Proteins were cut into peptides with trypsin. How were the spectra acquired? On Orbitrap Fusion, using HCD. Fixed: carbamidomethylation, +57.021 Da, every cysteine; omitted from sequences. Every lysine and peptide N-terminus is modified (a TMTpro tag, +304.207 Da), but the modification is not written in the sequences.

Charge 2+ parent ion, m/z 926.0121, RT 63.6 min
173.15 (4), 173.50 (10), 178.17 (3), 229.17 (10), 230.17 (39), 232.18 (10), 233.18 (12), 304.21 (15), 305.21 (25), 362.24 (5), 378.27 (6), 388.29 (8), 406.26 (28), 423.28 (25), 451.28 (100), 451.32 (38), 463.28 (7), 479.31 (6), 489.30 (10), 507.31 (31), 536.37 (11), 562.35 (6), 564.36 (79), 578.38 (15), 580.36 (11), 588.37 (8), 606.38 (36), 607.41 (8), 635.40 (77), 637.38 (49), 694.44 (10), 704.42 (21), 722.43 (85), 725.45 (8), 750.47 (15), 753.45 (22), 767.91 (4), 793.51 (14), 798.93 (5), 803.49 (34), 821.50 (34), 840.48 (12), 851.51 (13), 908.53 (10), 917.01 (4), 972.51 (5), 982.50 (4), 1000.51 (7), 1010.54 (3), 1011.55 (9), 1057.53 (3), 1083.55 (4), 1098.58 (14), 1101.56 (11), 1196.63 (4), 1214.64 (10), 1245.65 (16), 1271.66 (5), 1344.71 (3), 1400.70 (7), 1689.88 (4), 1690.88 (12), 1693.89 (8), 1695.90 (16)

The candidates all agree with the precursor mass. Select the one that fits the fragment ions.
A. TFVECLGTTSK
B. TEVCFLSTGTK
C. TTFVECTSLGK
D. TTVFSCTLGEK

D, peptide TTVFSCTLGEK. Matches (b and y ions) = 3 for A, 3 for B, 7 for C and 19 for D.

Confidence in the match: 99%
Peak annotations:
305.21 → whole tag
378.27 → a1
406.26 → b1
451.32 → y1
479.31 → a2
489.30 → b2-H2O
507.31 → b2
562.35 → y2-H2O
578.38 → a3
580.36 → y2
588.37 → b3-H2O
606.38 → b3
637.38 → y3
725.45 → a4
750.47 → y4
753.45 → b4
840.48 → b5
851.51 → y5
917.01 → prec-H2O++
972.51 → a6
982.50 → b6-H2O
1000.51 → b6
1011.55 → y6
1083.55 → b7-H2O
1098.58 → y7
1101.56 → b7
1196.63 → b8-H2O
1214.64 → b8
1245.65 → y8
1271.66 → b9
1344.71 → y9
1400.70 → b10